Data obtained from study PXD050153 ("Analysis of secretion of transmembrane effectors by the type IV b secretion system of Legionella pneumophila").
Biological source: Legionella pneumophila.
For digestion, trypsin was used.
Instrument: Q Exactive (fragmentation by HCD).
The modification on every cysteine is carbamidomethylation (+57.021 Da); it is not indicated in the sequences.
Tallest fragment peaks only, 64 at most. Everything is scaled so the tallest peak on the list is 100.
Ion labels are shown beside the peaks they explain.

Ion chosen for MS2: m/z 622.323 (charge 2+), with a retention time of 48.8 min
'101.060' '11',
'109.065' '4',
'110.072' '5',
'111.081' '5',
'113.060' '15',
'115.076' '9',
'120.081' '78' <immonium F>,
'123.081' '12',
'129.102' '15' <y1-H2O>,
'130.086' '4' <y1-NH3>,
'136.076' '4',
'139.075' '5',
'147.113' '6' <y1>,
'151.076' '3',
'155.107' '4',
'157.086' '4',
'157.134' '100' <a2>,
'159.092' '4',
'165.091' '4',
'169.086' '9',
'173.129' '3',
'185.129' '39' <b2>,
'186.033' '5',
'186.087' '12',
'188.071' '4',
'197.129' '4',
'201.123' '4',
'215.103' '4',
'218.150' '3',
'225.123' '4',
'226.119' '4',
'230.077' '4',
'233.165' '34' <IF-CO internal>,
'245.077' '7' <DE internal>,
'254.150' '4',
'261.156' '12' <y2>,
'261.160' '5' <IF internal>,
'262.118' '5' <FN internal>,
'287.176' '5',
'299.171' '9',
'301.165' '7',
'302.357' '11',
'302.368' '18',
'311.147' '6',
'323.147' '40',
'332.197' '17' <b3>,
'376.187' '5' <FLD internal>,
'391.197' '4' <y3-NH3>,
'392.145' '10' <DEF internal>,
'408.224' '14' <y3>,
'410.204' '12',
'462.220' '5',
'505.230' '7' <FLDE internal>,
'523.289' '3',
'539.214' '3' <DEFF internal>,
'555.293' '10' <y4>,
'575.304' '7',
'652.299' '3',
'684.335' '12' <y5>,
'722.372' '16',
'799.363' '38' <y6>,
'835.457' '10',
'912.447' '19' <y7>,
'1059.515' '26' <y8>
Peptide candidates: {"AIFLDEFFNK": "almost certain"}
Elemental formula: C61H86N12O16
Bonds covered: 8 of 9
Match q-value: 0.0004
Measured neutral mass: 1242.631 Da
Termini: one end was not made by the enzyme
Residues whose order the peaks leave open: A1-I2